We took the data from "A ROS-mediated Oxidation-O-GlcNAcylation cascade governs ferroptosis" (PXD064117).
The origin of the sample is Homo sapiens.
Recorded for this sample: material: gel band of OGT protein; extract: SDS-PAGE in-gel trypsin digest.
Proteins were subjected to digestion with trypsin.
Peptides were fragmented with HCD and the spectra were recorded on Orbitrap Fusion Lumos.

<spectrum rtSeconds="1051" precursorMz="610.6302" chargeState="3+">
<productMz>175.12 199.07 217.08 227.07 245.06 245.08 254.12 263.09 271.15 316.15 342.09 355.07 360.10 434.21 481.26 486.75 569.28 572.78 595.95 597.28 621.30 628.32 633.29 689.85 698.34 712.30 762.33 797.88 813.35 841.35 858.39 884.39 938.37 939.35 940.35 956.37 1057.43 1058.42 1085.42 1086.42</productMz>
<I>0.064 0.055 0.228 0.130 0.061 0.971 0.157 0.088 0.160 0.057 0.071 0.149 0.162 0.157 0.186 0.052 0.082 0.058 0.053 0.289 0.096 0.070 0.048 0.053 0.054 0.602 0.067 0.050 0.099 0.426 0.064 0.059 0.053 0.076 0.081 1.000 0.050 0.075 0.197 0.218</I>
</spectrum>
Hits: {"SSERDQLRPGDESTPR": "90%"}
Mods: none | Formula: C72H120N26O30 | Calculated mass: 1828.8664 Da | Precursor mass error: +1.3 ppm | Bond coverage: 4 of 15 | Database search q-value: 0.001 | Protein match: Capping protein-inhibiting regulator of actin dynamics (CRACD, Q6ZU35) | Residues: 685-700 | Neutral mass: 1828.869 Da | Residues the ladder does not order: S1-D5, Q6-R8, P9-D11, E12-P15
Annotation: {"b11²⁺": 621.30, "y11²⁺": 628.32, "y1": 175.12, "y8": 858.39, "b8²⁺": 486.75}